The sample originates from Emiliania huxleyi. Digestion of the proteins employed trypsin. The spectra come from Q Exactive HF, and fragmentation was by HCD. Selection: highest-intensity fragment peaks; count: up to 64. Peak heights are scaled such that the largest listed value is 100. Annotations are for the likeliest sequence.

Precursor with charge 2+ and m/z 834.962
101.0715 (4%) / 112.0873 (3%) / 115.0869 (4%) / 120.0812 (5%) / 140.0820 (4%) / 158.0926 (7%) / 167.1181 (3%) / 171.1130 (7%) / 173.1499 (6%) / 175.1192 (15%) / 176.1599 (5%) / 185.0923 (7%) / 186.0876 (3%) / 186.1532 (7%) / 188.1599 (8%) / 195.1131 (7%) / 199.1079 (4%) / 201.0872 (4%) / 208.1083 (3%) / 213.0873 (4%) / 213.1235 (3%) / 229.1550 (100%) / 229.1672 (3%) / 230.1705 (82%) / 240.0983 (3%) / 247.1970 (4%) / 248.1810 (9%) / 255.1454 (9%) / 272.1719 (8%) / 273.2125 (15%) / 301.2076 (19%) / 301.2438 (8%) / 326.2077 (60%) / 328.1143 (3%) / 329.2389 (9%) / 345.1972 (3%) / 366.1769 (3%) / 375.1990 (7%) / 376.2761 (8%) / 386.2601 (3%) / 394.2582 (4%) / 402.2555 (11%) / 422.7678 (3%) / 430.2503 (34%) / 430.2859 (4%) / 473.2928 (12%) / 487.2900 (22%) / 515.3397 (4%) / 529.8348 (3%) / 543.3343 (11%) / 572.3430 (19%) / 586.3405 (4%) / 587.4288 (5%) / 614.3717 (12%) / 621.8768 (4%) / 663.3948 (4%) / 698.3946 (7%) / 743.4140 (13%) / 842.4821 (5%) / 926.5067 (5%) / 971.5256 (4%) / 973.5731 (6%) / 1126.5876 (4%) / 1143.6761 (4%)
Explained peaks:
ion	m/z
y1	175.1192
y2	272.1719
y6	698.3946
y8	926.5067
y10	1126.5876
b1	301.2076
b2	430.2503
b3	543.3343
b4	614.3717
b5	743.4140
b6	842.4821
b7	971.5256
y1-17	158.0926
y2-17	255.1454
a1	273.2125
a2	402.2555
a3	515.3397
immonium Q	101.0715
immonium R-17	112.0873
cleaved tag	230.1705
Hits:
1. (tmt)-AEIAEVEQGLQPR (99%)
Modified residues: a TMT 6/10/11-plex tag on the N-terminus; Formula: C69[13C]4H122N19[15N]O24; Share of listed intensity explained: 41%; Bonds covered: 9 of 12; Taxon: Emiliania huxleyi; Neutral mass: 1667.909 Da